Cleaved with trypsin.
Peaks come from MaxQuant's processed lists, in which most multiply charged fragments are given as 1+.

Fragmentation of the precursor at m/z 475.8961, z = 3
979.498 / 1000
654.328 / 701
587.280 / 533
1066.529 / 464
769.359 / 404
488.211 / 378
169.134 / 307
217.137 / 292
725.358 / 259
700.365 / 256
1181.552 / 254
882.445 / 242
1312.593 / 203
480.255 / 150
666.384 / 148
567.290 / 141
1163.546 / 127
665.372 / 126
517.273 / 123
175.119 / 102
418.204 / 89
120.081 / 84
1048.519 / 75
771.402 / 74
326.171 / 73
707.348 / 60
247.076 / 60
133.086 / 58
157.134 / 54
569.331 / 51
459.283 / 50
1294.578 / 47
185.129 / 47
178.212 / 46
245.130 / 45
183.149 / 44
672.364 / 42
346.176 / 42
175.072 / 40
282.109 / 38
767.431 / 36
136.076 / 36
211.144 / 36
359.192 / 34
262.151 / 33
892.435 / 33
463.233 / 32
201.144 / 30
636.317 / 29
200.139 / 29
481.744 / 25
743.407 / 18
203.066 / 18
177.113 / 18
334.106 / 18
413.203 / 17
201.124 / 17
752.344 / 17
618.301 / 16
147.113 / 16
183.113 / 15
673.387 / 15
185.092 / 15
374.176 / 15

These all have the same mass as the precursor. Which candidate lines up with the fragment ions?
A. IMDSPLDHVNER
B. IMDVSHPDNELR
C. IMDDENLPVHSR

A, namely IMDSPLDHVNER. Matched b and y ions stand at 11 for A, 5 for B and 6 for C.

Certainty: near certain
Annotated peaks: 175.072 = int. DS-CO, 175.119 = y1, 183.149 = int. PL-CO, 185.092 = int. SP, 203.066 = int. DS, 211.144 = int. PL, 217.137 = a2, 245.130 = b2, 247.076 = int. MD, 326.171 = int. PLD, 334.106 = int. MDS, 413.203 = int. DSPL, 418.204 = y3, 463.233 = int. PLDH, 481.744 = y8-NH3^2, 517.273 = y4, 636.317 = y5-H2O, 654.328 = y5, 769.359 = y6, 882.445 = y7, 979.498 = y8, 1048.519 = y9-H2O, 1066.529 = y9, 1163.546 = y10-H2O, 1181.552 = y10, 1294.578 = y11-H2O, 1312.593 = y11